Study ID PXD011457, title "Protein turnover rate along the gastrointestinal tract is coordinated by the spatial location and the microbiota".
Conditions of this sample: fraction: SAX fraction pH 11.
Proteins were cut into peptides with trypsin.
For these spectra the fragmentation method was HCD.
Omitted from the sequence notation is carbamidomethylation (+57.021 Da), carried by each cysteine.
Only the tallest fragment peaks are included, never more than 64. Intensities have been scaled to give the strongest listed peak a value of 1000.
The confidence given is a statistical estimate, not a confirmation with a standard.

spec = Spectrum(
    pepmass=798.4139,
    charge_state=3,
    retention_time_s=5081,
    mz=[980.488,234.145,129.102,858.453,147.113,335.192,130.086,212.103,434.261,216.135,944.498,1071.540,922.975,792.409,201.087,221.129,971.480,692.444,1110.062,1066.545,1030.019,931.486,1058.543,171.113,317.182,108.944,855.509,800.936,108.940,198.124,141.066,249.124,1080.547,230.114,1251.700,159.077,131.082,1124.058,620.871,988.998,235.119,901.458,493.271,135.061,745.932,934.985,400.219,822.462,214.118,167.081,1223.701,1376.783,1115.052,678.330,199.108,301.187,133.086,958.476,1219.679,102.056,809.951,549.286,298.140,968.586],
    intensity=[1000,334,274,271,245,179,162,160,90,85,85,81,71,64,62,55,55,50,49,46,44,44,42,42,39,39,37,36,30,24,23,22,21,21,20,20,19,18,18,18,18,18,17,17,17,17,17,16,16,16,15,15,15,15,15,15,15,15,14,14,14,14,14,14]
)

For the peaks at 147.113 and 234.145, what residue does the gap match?
The residue mass of serine (S) is 87.032, which matches the gap of 87.032.

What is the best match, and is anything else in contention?
- GTAVAICRRIGIFGQDEDVTSK [secure]

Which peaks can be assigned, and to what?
[(102.056, "imm E"), (129.102, "y1-H2O+"), (130.086, "y1-NH3+"), (131.082, "a2+"), (141.066, "b2-H2O+"), (147.113, "y1+"), (159.077, "b2+"), (171.113, "int AV"), (212.103, "b3-H2O+"), (216.135, "y2-H2O+"), (230.114, "b3+"), (234.145, "y2+"), (317.182, "y3-H2O+"), (335.192, "y3+"), (400.219, "b5+"), (434.261, "y4+"), (493.271, "b9++"), (549.286, "y5+"), (678.330, "y6+"), (792.409, "parent-H2O+++"), (800.936, "b15++"), (858.453, "b16++"), (922.975, "b17++"), (971.480, "b18-H2O++"), (980.488, "b18++"), (988.998, "y17-NH3++"), (1030.019, "b19++"), (1071.540, "b20-H2O++"), (1080.547, "b20++"), (1115.052, "b21-H2O++"), (1124.058, "b21++"), (1251.700, "b12-NH3+")]

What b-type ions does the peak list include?
b2, b3, b5, b9, b15, b16, b17, b18, b19, b20 and b21.

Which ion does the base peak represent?
m/z 980.488 is b18++: the first 18 residues (GTAVAICRRIGIFGQDED), charge 2+.